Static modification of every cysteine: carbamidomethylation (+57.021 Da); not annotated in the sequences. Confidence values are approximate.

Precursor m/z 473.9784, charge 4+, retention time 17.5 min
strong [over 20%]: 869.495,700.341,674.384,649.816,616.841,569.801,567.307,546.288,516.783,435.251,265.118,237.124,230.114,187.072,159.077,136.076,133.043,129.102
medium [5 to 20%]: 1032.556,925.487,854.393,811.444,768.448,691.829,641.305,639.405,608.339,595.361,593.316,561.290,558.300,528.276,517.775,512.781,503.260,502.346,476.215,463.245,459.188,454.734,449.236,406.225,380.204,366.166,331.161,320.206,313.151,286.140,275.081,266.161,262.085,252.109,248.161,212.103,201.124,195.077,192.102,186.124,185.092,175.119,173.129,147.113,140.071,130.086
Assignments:
147.113,y1
248.161,y2
449.236,y4
546.288,y5
674.384,y6
811.444,y7
406.225,y7^2
925.487,y8
463.245,y8^2
512.781,y9^2
569.801,y10^2
380.204,y10^3
649.816,y11^2
700.341,y12^2
230.114,b2
331.161,b3
129.102,y1-18
130.086,y1-17
528.276,y5-18
454.734,y8-17^2
561.290,y10-17^2
641.305,y11-17^2
691.829,y12-17^2
212.103,b2-18
313.151,b3-18
476.215,b4-18
366.166,internal TYT
133.043,imm(C(cam))
136.076,imm(Y)
Leading candidate: TQTYTCNVNHKPSNTK
Reliability: 0.99
Alternative assignments: none
PTMs: only the fixed ones
Formula: C78H125N25O28S
Share of listed intensity explained: 44%
Protein's organism: Homo sapiens
Measured neutral mass: 1891.884 Da
Order taken from the database: T1-Q2, S13-N14
Further peaks fit a co-eluting peptide: DAVTYTEHAKRK, 3+, precursor 473.58. Ions: b2 187.072, b3 286.140, y4 502.346, y5 639.405, y6 768.448, y7 869.495, y8 1032.556

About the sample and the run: Species: Homo sapiens. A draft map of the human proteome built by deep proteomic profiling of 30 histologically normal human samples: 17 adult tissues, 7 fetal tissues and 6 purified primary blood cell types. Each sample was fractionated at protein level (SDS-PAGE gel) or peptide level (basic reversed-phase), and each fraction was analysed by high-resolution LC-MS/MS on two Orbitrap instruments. Experimental condition: clinical group: histologically normal; time: fetal; material: gut; extract: basic reversed-phase peptide fractionation; method: basic reversed-phase fractionation, LTQ Orbitrap Elite; fraction: 12. Fragmentation type: HCD.